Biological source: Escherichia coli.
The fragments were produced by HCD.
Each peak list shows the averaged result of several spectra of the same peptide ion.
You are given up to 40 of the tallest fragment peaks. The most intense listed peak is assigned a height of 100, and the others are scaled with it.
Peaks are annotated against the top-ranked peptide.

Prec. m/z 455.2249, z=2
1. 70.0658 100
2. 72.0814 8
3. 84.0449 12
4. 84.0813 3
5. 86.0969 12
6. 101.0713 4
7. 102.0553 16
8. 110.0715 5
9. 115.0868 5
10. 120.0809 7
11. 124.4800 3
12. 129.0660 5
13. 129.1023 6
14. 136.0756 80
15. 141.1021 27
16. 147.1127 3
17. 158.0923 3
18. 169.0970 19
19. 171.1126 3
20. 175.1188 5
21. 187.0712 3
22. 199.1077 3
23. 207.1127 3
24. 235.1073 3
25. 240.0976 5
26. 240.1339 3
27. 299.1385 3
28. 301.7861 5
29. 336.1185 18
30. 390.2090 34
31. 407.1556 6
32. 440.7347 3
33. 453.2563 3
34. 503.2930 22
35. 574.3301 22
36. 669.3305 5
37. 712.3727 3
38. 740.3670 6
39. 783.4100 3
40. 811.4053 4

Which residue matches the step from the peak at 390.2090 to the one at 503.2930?
The match is leucine or isoleucine (L/I): gap 113.0840, residue mass 113.0841.

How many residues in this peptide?
Its length is 9 residues.

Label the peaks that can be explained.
{"175.1188": "y(1) +R", "390.2090": "y(4) +GTG", "503.2930": "y(5) +I", "574.3301": "y(6) +A", "336.1185": "b(3) +DGY", "407.1556": "b(4) +A", "158.0923": "y(1)-17", "171.1126": "internal IG", "207.1127": "internal YA-28", "235.1073": "internal YA", "86.0969": "immonium L/I", "136.0756": "immonium Y"}

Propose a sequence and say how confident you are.
DGYAIGTGR
Confidence: 99%
Runners-up: none found